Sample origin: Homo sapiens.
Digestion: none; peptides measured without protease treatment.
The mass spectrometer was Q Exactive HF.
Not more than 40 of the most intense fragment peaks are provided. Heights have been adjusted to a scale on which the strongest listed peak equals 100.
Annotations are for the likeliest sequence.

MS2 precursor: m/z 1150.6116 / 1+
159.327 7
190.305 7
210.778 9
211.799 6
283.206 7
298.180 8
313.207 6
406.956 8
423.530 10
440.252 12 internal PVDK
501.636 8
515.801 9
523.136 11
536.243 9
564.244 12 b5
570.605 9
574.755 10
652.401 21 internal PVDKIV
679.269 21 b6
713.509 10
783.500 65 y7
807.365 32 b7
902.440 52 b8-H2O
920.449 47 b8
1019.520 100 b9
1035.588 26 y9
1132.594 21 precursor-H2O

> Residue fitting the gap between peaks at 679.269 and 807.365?
Spacing 128.096 -> lysine (K), residue mass 128.095.

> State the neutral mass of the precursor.
Take the m/z, subtract 1.00728, multiply what remains by 1, and you get 1149.604 Da.

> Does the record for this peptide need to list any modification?
Negative.

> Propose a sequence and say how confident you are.
DHDPVDKIVL
Match confidence: 0.99
Runners-up: none close

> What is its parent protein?
Heterogeneous nuclear ribonucleoproteins A2/B1 (HNRNPA2B1, P22626), residues 162 to 171.

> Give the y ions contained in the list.
y7 and y9.

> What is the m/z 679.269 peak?
The signal at m/z 679.269 corresponds to b6, namely the first 6 residues (DHDPVD), charge 1+.

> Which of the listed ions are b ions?
b5, b6, b7, b8 and b9.